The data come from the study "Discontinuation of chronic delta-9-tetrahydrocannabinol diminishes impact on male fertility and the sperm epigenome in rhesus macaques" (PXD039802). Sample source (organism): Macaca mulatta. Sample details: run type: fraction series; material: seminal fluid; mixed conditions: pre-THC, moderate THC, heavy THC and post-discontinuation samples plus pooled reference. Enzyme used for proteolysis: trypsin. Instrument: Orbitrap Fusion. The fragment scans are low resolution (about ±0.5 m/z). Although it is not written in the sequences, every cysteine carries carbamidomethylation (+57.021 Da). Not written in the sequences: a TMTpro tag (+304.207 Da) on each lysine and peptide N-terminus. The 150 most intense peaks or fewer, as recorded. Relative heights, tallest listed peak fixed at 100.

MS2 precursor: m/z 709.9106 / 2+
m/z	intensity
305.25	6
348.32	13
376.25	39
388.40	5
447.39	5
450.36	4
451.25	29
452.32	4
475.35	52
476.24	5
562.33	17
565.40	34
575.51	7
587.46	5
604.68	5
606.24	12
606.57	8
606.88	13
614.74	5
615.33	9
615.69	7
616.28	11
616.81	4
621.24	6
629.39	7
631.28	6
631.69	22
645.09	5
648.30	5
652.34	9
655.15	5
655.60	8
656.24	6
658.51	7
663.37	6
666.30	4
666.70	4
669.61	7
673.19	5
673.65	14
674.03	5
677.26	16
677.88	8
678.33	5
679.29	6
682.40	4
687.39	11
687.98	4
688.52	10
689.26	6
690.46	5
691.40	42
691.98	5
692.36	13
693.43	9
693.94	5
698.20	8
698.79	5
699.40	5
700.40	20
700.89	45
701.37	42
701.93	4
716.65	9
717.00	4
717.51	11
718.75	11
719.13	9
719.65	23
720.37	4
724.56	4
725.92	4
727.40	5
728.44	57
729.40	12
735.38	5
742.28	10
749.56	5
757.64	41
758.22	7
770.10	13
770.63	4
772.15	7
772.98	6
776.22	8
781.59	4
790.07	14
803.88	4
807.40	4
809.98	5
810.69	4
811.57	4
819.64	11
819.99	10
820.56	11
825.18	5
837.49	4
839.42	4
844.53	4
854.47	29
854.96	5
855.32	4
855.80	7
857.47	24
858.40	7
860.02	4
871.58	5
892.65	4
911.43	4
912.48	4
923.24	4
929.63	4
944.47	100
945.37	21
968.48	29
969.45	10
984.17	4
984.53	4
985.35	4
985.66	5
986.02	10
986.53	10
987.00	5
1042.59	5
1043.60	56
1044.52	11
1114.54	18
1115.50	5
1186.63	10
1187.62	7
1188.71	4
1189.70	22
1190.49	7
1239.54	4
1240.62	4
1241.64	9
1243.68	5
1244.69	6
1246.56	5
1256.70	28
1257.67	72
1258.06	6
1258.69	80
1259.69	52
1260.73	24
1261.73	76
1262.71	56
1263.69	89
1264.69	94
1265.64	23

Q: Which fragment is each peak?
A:
y1 +K: 451.25
y2 +N: 565.40
y3 +Y: 728.44
y4 +E: 857.47
y5 +S: 944.47
y6 +V: 1043.60
b1 +A: 376.25
b2 +V: 475.35
b3 +S: 562.33
b4 +E: 691.40
b5 +Y: 854.47
b6 +N: 968.48
y4-H2O: 839.42
a1: 348.32
a2: 447.39
prec-H2O++: 700.89
y1 isotope: 452.32
b2 isotope: 476.24
y3 isotope: 729.40
y4 isotope: 858.40
y5 isotope: 945.37
b6 isotope: 969.45
y6 isotope: 1044.52

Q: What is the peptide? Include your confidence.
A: AVSEYNK
Probability: 0.99